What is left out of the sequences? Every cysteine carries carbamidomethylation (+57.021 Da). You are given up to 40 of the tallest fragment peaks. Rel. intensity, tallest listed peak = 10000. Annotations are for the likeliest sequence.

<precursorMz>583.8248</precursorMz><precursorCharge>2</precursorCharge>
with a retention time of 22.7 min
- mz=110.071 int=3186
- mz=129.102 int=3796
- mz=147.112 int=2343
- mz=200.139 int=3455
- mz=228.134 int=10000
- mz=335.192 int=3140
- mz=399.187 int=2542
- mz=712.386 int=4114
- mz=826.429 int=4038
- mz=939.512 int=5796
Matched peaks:
147.112 y1
335.192 y3
712.386 y6
826.429 y7
939.512 y8
228.134 b2
129.102 y1-H2O
200.139 a2
Match: LNLNYTITSK [0.99]
Elemental formula: C52H87N13O17
Precursor error: +0.6 ppm
Matched intensity: 86%
Cleavages seen: 5 of 9
Order not fixed by the main ion series: L1-N2, Y5-I7, T8-S9

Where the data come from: Experimental condition: material: biological traces on historical clothing; extract: SDS-PAGE single band, trypsin digest. The digesting enzyme was trypsin. The peptides were measured on Orbitrap Astral.